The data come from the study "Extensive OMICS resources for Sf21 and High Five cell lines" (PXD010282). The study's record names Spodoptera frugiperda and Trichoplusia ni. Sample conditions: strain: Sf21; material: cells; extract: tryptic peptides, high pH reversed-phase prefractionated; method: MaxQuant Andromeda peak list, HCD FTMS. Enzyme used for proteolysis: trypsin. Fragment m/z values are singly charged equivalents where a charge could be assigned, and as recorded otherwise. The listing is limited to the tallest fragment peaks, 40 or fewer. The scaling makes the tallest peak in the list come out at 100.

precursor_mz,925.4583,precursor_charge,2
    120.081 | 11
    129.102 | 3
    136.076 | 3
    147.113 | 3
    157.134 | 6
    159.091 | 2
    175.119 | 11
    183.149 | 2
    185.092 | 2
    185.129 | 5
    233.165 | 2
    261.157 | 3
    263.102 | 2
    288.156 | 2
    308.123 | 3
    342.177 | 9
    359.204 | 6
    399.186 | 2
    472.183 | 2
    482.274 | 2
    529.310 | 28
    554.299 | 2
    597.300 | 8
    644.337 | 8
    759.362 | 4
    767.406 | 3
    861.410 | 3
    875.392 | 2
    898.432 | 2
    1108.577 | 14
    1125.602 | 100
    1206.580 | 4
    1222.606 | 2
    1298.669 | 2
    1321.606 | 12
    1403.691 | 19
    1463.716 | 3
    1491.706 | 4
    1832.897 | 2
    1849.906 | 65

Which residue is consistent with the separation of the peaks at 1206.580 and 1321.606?
Measured gap 115.026 versus residue mass 115.027: a match to aspartate (D).

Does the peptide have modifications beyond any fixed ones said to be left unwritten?
No.

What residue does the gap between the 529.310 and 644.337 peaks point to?
Gap 115.027: aspartate (D), residue mass 115.027.

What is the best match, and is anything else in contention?
ALFDYDPIRDDGLPSR, probability 0.99

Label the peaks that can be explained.
- imm F, 120.081
- imm Y, 136.076
- a2, 157.134
- y1, 175.119
- int PS, 185.092
- b2, 185.129
- int FD, 263.102
- y3-NH3, 342.177
- y3, 359.204
- int DPIR, 482.274
- y5, 529.310
- y10-H2O^2+, 554.299
- int PIRDD, 597.300
- y6, 644.337
- y7, 759.362
- y8-NH3, 898.432
- y10-NH3, 1108.577
- y10, 1125.602
- b10, 1206.580
- b11, 1321.606
- y12, 1403.691
- a13, 1463.716
- b13, 1491.706
- precursor, 1849.906

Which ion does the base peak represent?
The ion observed at m/z 1125.602 is y10. It represents the last 10 residues (PIRDDGLPSR), charge 1+.

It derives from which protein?
Disks large 1 tumor suppressor protein isoform X1 (LOC118282114, A0A9R0DKV8, Spodoptera frugiperda), residues 531 to 546 (shared; other genes: 1).

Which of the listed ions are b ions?
b2, b10, b11 and b13.